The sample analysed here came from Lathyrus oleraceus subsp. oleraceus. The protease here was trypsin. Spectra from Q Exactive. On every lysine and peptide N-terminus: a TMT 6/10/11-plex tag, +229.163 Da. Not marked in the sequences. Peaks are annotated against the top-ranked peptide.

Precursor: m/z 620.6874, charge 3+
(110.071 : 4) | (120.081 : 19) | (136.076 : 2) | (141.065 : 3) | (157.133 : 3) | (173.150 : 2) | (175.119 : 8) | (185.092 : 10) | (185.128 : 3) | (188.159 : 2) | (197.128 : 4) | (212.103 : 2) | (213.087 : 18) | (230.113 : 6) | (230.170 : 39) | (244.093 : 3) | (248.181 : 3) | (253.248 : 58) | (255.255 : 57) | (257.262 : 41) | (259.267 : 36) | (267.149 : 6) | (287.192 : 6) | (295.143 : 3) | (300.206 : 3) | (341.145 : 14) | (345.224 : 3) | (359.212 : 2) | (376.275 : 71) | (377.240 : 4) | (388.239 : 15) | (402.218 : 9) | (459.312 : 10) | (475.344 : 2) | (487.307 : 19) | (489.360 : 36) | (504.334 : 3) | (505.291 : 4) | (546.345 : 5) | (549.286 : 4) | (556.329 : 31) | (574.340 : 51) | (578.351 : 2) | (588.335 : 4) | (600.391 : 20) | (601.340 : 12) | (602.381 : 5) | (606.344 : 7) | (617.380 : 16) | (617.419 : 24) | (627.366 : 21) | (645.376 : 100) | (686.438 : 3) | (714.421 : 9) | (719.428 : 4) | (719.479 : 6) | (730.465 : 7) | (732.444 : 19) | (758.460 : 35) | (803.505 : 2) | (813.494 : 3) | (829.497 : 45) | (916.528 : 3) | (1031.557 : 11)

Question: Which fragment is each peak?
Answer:
376.275 y1
489.360 y2
617.419 y3
732.444 y4
287.192 b1
388.239 b2
487.307 b3
574.340 b4
645.376 b5
758.460 b6
829.497 b7
916.528 b8
1031.557 b9
600.391 y3-17
556.329 b4-18
627.366 b5-18
459.312 a3
546.345 a4
617.380 a5
730.465 a6
157.133 internal-AL-28
185.092 internal-DP-28
185.128 internal-AL
213.087 internal-DP
244.093 internal-DQ
341.145 internal-PDQ
230.170 cleaved tag

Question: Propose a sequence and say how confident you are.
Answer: GTVSALASDPDQLK
Match probability: 99%
Other possibilities: nothing close

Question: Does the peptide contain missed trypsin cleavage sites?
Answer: None.

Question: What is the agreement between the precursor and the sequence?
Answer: The calculated m/z is 620.6875, so the error is -0.1 ppm.